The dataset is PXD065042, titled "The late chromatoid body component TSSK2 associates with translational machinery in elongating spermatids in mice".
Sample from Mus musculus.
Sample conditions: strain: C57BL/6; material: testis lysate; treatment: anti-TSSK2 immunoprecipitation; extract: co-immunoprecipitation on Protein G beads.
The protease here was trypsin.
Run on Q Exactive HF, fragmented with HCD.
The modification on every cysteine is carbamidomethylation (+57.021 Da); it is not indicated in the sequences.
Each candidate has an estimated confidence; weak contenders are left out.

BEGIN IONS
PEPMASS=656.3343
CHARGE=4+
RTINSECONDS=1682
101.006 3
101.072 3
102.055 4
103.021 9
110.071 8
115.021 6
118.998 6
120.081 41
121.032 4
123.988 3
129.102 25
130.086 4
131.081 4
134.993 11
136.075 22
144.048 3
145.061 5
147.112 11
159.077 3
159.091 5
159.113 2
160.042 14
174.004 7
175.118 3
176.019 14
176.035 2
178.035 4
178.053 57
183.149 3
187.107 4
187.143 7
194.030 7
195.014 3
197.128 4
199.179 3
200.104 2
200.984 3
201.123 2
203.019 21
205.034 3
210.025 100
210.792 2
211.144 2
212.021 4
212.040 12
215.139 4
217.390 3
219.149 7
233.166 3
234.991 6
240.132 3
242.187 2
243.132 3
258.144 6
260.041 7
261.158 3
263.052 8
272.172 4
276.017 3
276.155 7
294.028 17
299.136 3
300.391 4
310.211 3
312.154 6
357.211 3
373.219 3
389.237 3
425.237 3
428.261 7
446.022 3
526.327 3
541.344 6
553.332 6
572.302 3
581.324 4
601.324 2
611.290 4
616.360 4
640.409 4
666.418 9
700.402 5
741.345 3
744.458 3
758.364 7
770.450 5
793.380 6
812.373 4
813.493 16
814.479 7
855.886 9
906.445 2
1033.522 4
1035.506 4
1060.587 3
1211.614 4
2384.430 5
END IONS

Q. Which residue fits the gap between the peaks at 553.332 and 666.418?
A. Difference 113.086, in line with leucine or isoleucine (L/I) (residue mass 113.084).

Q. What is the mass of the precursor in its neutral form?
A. 2621.308 Da. Working: subtract the proton mass 1.00728 from the m/z, then multiply by 4.

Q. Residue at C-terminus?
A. K, lysine.

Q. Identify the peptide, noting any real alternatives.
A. IKDPVLFVSGSADEMCEKNLLEK
Reliability: almost certain
Other contenders: -

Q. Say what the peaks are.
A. 102.06: immonium E, 120.08: immonium F, 129.10: y(1)-H2O, 130.09: y(1)-NH3, 147.11: y(1), 242.19: b(2), 258.14: y(2)-H2O, 276.16: y(2), 357.21: b(3), 389.24: y(3), 553.33: b(5), 616.36: y(5), 666.42: b(6), 744.46: y(6), 812.37: y(14)^2, 813.49: b(7), 855.89: y(15)^2, 1033.52: y(8), 1035.51: y(18)^2

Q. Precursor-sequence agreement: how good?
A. Taking 656.3343 as the calculated m/z, the error equals 0.0 ppm.

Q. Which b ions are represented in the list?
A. b2, b3, b5, b6 and b7.

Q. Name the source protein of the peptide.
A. Testis-expressed protein 30 (Tex30, Q3TUU5), residues 151 to 173.

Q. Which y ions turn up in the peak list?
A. y1, y2, y3, y5, y6, y8, y14, y15 and y18.